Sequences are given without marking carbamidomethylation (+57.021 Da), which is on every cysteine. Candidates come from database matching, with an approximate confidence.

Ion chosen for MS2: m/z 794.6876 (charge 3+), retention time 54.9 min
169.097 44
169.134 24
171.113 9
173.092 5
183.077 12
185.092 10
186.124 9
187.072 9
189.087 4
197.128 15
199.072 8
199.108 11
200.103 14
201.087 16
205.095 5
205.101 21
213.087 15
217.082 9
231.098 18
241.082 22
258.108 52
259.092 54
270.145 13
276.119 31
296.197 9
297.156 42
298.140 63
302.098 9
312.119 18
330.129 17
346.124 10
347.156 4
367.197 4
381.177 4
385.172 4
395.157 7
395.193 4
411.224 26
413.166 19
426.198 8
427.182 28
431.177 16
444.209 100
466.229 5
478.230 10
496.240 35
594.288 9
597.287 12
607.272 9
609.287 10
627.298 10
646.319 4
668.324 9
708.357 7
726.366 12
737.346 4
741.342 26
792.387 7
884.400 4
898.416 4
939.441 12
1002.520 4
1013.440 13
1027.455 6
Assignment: EAETPVVN(deam)GEASEEPTPAEPAQE
How sure: good, 95%
Runners-up: nothing close
PTMs: deamidation on N8
Formula: C99H152N24O44
Mass error: +0.6 ppm
Cleavages seen: 12 of 22
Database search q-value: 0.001
Observed mass: 2381.041 Da
Assignments: 276.12 (y2 +QE), 347.16 (y3 +A), 444.21 (y4 +P), 741.34 (y7 +PAE), 939.44 (y9 +PT), 201.09 (b2 +EA), 330.13 (b3 +E), 431.18 (b4 +T), 627.30 (b6 +PV), 726.37 (b7 +V), 898.42 (b9 +N(deam)G), 1027.46 (b10 +E), 258.11 (y2-H2O), 259.09 (y2-NH3), 426.20 (y4-H2O), 427.18 (y4-NH3), 183.08 (b2-H2O), 312.12 (b3-H2O), 413.17 (b4-H2O), 609.29 (b6-H2O), 708.36 (b7-H2O), 173.09 (a2), 169.10 (int(PA)), 169.13 (int(PV-CO)), 171.11 (int(TP-CO)), 187.07 (int(GE)), 189.09 (int(SE-CO)), 197.13 (int(PV)), 199.07 (int(SE-H2O)), 199.11 (int(TP)), 200.10 (int(AQ)), 213.09 (int(ET-H2O)), 217.08 (int(SE)), 231.10 (int(ET)), 270.15 (int(TPA)), 296.20 (int(PVV)), 297.16 (int(PAQ)), 298.14 (int(PAE)), 302.10 (int(N(deam)GE)), 346.12 (int(SEE)), 367.20 (int(PTPA)), 395.19 (int(PAEP)), 411.22 (int(PVVN(deam))), 466.23 (int(PAEPA)), 496.24 (int(PTPAE)), 594.29 (int(PAEPAQ)), 597.29 (int(PVVN(deam)GE))

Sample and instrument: Protease: trypsin. The instrument used was Q Exactive.